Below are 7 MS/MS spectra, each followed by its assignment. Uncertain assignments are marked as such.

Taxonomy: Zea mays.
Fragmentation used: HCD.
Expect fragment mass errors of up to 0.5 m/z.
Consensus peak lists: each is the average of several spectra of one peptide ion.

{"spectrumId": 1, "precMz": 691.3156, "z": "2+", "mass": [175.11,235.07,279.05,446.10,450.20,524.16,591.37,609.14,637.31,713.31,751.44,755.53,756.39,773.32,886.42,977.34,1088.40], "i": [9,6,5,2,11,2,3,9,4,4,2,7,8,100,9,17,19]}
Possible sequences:
* FM[+15.9949]SNLPPESMGR (90%)
Elemental formula: C58H92N16O19S2
Monoisotopic mass: 1380.6166 Da
Ions assigned: y1 (175.11), y4 (450.20), b5-H2O (591.37), b5 (609.14), y7-H2O (755.53), y7-NH3 (756.39), y7 (773.32), y8 (886.42)

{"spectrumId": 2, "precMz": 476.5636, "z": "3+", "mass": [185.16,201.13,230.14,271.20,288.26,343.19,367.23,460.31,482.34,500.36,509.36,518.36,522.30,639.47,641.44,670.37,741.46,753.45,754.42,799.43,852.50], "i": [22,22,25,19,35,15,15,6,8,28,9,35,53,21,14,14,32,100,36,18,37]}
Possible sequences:
* HDLSSEELDNLR (60%)
Ions assigned: y2 (288.26), y4-NH3 (500.36), b5-H2O (522.30)

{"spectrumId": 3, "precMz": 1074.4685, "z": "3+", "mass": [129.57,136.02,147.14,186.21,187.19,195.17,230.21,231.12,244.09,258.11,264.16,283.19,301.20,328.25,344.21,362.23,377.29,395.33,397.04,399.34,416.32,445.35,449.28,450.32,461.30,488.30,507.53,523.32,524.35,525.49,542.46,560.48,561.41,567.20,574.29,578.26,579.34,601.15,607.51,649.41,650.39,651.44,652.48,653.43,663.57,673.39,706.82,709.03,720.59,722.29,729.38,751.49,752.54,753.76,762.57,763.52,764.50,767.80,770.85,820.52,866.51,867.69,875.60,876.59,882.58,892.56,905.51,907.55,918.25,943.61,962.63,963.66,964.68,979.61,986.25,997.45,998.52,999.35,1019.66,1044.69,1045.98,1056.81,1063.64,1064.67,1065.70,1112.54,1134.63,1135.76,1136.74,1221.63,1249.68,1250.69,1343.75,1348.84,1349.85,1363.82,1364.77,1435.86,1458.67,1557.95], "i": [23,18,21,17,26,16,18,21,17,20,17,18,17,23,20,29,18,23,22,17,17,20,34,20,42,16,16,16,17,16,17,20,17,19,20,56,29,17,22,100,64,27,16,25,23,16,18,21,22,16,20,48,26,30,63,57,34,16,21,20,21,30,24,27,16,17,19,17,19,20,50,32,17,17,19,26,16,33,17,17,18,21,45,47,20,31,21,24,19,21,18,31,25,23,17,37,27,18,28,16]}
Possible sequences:
* GHSIQEVDMDTEDVDDAN[+0.9840]DATSIIAESSQK (85%)
* GHSIQ[+0.9840]EVDMDTEDVDDANDATSIIAESSQK (10%)
Elemental formula: C129H205N35O59S
Monoisotopic mass: 3220.3838 Da
Ions assigned, assuming the first: y1 (147.14), b2 (195.17), b3-H2O (264.16), y3 (362.23), b4-H2O (377.29), b4 (395.33), y4 (449.28), b5 (523.32), y5 (578.26), b11^2+ (607.51), y6 (649.41), b13^2+ (729.38), b7 (751.49), b7 iso1 (752.54), y7 (762.57), b8 (866.51), y8 (875.60), y9 (962.63), y9 iso1 (963.66), b9 (997.45), b9 iso1 (998.52), b19^2+ (1044.69), y10 (1063.64), b10 (1112.54), y11 (1134.63), b23-H2O^2+ (1221.63), y12 (1249.68), y13 (1364.77), y14 (1435.86)

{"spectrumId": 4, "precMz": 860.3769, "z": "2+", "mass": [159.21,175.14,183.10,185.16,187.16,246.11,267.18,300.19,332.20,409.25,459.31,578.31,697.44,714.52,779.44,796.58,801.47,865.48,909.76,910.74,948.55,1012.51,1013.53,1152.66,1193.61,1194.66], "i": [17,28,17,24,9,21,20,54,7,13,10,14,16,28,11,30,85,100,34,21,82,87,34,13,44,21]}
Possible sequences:
* IADYNMFSQAADM[+15.9949]AR (90%)
Elemental formula: C72H110N20O25S2
Monoisotopic mass: 1718.7392 Da
Ions assigned: y1 (175.14), b2 (185.16), y2 (246.11), b3 (300.19), y8 (865.48), y9 (1012.51), y9 iso1 (1013.53)

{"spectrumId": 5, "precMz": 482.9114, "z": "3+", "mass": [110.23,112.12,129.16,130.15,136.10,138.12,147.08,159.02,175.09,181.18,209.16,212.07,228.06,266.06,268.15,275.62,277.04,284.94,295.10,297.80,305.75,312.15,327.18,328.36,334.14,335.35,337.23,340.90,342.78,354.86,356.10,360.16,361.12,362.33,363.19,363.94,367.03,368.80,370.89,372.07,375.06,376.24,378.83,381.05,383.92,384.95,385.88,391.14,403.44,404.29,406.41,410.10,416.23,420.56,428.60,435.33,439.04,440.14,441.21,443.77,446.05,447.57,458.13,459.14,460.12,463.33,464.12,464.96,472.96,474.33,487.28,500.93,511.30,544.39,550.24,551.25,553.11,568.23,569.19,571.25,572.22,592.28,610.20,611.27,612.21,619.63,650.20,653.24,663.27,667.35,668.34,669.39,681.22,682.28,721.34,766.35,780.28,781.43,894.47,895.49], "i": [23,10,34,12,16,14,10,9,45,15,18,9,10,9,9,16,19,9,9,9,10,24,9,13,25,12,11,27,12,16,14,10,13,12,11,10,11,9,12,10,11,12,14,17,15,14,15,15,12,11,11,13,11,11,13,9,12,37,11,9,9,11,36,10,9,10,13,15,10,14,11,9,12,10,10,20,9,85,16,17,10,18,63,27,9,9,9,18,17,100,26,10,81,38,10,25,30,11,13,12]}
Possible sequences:
* HAGDTAGAVVQQHR (99%)
Elemental formula: C59H95N23O20
Monoisotopic mass: 1445.7124 Da
Ions assigned: y1 (175.09), b3 (266.06), y2-NH3 (295.10), b7^2+ (305.75), y2 (312.15), b4 (381.05), y3 (440.14), y3 iso1 (441.21), b5-H2O (464.12), y4-H2O (550.24), y4-NH3 (551.25), b6 (553.11), y4 (568.23), y4 iso1 (569.19), b7 (610.20), b7 iso1 (611.27), y5 (667.35), y5 iso1 (668.34), b8 (681.22), b8 iso1 (682.28), y6 (766.35), b9 (780.28), b9 iso1 (781.43), y8 (894.47)

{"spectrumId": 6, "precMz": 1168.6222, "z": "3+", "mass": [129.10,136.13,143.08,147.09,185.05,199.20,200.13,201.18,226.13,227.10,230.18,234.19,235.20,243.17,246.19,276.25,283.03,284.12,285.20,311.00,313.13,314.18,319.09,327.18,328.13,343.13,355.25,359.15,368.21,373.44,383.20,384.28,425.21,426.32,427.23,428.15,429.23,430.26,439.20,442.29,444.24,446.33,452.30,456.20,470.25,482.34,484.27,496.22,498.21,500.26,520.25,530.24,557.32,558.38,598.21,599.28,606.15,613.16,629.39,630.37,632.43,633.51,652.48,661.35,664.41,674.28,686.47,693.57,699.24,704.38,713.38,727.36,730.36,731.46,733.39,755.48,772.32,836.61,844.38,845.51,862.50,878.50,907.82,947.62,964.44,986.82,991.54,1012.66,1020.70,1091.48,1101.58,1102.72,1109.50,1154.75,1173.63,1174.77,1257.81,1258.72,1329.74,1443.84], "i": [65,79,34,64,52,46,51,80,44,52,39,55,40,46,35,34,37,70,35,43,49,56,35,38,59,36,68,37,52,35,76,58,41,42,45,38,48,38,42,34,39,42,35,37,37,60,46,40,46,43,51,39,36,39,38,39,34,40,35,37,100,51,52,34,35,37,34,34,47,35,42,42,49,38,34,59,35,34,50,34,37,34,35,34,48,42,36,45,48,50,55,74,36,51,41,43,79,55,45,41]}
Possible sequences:
* GILVVGESGLFTPDDVAYVQN[+0.9840]AGVSAVLVGESLVK (70%)
* GILVVGESGLFTPDDVAYVQ[+0.9840]NAGVSAVLVGESLVK (15%)
Ions assigned, assuming the first: immonium Y (136.13), a2 (143.08), y1 (147.09), y2 (246.19), b3 (284.12), y3 (359.15), b4 (383.20), y4 (446.33), b5 (482.34), y6 (632.43), y6 iso1 (633.51), b8 (755.48), y8 (844.38), y8 iso1 (845.51), y11 (1101.58), b12 (1173.63), y13 (1257.81), y13 iso1 (1258.72), y15 (1443.84)

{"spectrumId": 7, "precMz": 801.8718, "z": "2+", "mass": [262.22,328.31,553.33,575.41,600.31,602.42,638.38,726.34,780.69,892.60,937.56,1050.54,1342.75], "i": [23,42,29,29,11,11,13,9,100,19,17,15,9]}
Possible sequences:
* HGLNMLQSMQSDNK (60%)
Ions assigned: b5 (553.33), a6 (638.38), y8 (937.56), y9 (1050.54), b12 (1342.75)